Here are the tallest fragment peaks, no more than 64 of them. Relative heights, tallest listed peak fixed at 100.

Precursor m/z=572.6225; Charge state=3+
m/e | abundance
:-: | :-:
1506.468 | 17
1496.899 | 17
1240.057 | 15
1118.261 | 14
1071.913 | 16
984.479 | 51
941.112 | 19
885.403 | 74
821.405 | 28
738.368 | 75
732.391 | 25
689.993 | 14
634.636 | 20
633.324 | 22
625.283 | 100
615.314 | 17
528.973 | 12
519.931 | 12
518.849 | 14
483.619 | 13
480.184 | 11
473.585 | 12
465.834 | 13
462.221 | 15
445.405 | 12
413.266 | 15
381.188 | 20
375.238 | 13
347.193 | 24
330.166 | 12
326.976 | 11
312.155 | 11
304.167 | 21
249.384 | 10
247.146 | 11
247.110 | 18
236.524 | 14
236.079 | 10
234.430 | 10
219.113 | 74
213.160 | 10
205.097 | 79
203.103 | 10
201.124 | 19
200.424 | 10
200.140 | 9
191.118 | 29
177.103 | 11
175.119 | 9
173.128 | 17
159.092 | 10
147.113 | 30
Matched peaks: 147.11 y1+ +K, 347.19 y3+ +AE, 462.22 y4+ +D, 625.28 y5+ +Y, 738.37 y6+ +I, 885.40 y7+ +M[Oxidation], 984.48 y8+ +V, 205.10 b2+ +FG, 304.17 b3+ +V, 633.32 b6+ +VTE, 732.39 b7+ +V, 330.17 y3-NH3+, 821.41 y7-CH4SO+, 615.31 b6-H2O+, 177.10 a2+, 173.13 int(VT-CO), 201.12 int(VT), 247.11 int(VM[Oxidation])
Proposed peptides:
* FGVVTEVVM[Oxidation]IYDAEK (prob. 99%)
Modifications: oxidation on M9 | Elemental formula: C78H122N16O25S | Calculated mass: 1714.8488 Da | Error: -1.8 ppm | Bonds covered: 10 of 14 | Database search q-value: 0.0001 | Protein's organism: Mus musculus | Order taken from the database: F1-G2, V4-E6, A13-E14

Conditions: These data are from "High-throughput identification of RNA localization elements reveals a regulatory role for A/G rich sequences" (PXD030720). This sample is of Mus musculus origin. Desthiobiotinylated in vitro transcribed RNA probes on streptavidin beads incubated with differentiated CAD or N2a cell lysate; eluates TCA-precipitated, microwave-assisted trypsin digestion; nanoAcquity UPLC with Q Exactive, HCD; MaxQuant label-free. The sample: material: RNA pull-down eluate from differentiated neuronal cell lysate; extract: desthiobiotinylated RNA affinity purification. Proteolysis: trypsin. Spectrometer: Q Exactive HF. The software merged each recognised isotope cluster into one peak at charge 1.